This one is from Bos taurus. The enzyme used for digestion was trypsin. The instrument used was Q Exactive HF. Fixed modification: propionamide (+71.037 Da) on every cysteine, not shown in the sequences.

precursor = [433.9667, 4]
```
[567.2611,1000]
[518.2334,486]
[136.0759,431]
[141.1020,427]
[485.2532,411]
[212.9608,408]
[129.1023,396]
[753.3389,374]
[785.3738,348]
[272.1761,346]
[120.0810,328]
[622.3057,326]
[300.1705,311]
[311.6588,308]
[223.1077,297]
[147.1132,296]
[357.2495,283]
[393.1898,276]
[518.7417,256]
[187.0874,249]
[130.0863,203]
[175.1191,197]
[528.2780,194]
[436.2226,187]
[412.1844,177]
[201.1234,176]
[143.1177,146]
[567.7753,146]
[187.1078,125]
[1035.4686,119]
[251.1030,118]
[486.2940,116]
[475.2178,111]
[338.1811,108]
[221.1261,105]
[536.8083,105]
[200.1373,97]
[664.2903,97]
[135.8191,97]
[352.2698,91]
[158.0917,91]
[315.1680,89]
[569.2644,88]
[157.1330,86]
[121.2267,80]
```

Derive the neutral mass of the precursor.
1731.838 Da; that is (m/z − 1.00728) times 4.

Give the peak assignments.
175.1191 y1
338.1811 y2
485.2532 y3
622.3057 y4
311.6588 y4++
785.3738 y5
393.1898 y5++
1035.4686 y7
518.2334 y7++
567.7753 y8++
528.2780 b5
412.1844 b4-NH3
158.0917 a2
315.1680 internal AKD
120.0810 immonium F
136.0759 immonium Y

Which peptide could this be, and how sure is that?
1. NAKDVAVSYYHFYR (very high)

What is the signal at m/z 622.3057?
mz=622.3057; ion=y4; description=the last 4 residues (HFYR), charge 1+

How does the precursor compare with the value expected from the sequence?
+0.5 ppm, based on a calculated m/z of 433.9665.

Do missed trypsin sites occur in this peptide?
Cleavage was missed after K3, for a total of 1.